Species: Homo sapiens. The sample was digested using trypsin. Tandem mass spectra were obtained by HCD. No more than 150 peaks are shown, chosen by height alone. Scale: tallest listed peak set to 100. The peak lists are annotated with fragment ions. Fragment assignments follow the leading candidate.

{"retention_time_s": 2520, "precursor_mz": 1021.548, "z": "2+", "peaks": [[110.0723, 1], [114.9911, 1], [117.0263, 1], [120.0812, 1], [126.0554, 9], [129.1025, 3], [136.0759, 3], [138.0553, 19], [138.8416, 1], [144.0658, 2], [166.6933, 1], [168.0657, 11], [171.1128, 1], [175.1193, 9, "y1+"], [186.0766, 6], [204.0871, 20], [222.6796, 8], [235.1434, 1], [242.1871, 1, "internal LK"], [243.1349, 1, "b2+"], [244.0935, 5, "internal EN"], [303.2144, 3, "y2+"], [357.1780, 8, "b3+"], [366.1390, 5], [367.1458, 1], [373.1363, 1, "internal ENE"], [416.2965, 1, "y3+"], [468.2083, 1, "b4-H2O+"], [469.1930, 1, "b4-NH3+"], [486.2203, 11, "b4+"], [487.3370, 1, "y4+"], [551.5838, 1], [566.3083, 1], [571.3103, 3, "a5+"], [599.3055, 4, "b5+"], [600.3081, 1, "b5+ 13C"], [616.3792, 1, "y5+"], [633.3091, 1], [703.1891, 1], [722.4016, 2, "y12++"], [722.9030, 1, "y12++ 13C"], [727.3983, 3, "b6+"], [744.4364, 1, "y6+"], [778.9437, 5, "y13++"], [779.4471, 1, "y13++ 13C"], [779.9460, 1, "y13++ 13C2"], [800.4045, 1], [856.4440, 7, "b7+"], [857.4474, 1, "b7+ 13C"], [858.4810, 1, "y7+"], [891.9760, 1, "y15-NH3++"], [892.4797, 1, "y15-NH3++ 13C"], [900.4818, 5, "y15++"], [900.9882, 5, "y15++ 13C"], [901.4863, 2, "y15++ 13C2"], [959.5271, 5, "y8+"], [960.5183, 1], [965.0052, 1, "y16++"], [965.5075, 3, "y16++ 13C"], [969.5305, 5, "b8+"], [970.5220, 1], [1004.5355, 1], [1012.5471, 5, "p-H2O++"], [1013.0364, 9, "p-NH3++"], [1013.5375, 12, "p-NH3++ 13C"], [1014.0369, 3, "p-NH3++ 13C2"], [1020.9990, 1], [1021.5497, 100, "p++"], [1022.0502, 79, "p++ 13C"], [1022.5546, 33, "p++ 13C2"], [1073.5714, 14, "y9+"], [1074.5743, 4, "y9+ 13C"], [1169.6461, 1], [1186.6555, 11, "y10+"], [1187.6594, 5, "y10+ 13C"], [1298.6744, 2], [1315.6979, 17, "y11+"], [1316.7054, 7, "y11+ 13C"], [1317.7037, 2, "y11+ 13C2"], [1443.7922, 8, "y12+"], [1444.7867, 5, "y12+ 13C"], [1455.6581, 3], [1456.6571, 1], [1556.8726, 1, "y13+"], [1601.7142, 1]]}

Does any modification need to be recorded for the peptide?
Nope.

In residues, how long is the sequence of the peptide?
Number of residues: 17.

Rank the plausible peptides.
IENELKEINTNQEALKR
How sure: 0.99

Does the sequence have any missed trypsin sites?
Yes, 2: after K6 and K16.

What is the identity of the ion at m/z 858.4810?
m/z 858.4810 represents y7+, namely the last 7 residues (NQEALKR), charge 1+.

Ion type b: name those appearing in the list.
b2, b3, b4, b5, b6, b7 and b8.

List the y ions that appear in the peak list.
y1, y2, y3, y4, y5, y6, y7, y8, y9, y10, y11, y12, y13, y15 and y16.